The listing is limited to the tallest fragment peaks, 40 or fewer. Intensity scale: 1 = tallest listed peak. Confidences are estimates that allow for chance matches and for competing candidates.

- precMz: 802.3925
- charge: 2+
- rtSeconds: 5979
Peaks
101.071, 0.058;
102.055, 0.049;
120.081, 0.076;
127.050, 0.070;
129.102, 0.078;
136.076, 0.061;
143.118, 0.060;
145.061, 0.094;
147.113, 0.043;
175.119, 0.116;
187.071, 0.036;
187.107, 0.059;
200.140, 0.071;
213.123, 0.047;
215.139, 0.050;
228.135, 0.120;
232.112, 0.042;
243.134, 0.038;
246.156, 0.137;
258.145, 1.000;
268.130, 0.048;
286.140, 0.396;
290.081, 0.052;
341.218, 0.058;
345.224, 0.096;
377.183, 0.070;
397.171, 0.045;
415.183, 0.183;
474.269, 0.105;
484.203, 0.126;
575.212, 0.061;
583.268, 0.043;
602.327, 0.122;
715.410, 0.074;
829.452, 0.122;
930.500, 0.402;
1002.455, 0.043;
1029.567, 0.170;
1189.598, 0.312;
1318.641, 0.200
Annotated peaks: 175.119 y1; 246.156 y2; 345.224 y3; 474.269 y4; 602.327 y5; 715.410 y6; 829.452 y7; 930.500 y8; 1029.567 y9; 1189.598 y10; 1318.641 y11; 286.140 b2; 415.183 b3; 575.212 b4; 1002.455 b8; 268.130 b2-H2O; 397.171 b3-H2O; 145.061 a1; 258.145 a2; 200.140 internal NL-CO; 215.139 internal LE-CO; 228.135 internal NL; 243.134 internal LE; 290.081 internal EC(+57.02); 101.071 imm. Q; 102.055 imm. E
Ranking:
- (+57.02)-DLEC(+57.02)VTNLQEVAR - tentative, 55%
- D(+57.02)LEC(+57.02)VTNLQEVAR - doubtful, 10%
Too few site-determining ions to place the modification firmly.

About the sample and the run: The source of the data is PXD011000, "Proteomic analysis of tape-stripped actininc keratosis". Taxonomy: Homo sapiens. Sample conditions: material: skin stratum corneum (tape strip); clinical group: actinic keratosis lesion. Digestion enzyme: trypsin. Acquired on Q Exactive with HCD.